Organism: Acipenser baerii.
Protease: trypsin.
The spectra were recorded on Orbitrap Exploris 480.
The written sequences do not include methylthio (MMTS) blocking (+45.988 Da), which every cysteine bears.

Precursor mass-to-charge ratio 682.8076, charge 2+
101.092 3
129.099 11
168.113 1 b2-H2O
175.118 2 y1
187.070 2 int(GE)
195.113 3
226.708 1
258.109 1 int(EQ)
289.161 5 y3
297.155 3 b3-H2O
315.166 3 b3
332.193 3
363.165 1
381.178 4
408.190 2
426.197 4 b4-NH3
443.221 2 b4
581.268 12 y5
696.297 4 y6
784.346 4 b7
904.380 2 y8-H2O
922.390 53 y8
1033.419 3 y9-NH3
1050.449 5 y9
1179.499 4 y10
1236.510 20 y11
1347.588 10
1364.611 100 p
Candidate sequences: {"KGEQPEDYEGGR": "99%"}
Modifications: none; Chemical formula: C56H85N17O23; Calculated mass: 1363.6004 Da; Precursor mass error: +0.2 ppm; Intensity explained: 86%; Bond coverage: 8 of 11; Neutral mass: 1363.601 Da; Order taken from the database: P5-E6, Y8-E9